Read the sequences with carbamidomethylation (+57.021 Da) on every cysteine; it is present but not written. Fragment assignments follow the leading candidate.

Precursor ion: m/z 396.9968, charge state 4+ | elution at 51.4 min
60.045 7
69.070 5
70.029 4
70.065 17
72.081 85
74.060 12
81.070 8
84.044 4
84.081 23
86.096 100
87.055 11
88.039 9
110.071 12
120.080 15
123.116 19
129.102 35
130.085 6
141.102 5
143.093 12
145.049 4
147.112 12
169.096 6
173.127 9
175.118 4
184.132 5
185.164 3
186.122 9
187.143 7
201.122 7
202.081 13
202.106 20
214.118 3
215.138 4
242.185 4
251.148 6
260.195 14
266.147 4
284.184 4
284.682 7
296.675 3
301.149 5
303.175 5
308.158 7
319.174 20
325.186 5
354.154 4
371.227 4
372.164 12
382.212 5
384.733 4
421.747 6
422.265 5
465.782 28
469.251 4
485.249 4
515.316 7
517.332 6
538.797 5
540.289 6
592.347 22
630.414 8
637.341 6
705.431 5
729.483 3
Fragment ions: 147.11 is y1; 74.06 is y1++; 260.20 is y2; 517.33 is y4; 630.41 is y5; 729.48 is y6; 422.27 is y7++; 465.78 is y8++; 515.32 is y9++; 214.12 is b2; 129.10 is y1-H2O; 130.09 is y1-NH3; 242.19 is y2-H2O; 371.23 is y3-H2O; 325.19 is b3-NH3; 87.06 is a1; 186.12 is a2; 173.13 is int. TV-CO; 187.14 is int. LT-CO; 201.12 is int. TV; 202.08 is int. SN; 215.14 is int. LT; 301.15 is int. VSN; 60.05 is S immonium; 72.08 is V immonium; 84.04 is E-H2O immonium; 84.08 is K-NH3 immonium; 86.10 is L/I immonium
Candidate: NVKLTVSNVLKEIK
Assignment confidence: 0.99
Next best: none in contention
Modified residues: none
Molecular formula: C71H129N19O21
Calculated mass: 1583.9610 Da
Matched intensity: 60%
Bond coverage: 9 of 13
Organism: Homo sapiens
Measured neutral mass: 1583.958 Da
Order not shown by the fragments: N1-V2, K3-T5, K11-E12

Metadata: The sample derives from Homo sapiens. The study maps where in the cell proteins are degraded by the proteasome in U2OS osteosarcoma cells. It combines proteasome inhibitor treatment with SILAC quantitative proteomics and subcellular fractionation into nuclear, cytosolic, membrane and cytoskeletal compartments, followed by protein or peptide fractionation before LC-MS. Digestion: trypsin. The method of fragmentation was HCD.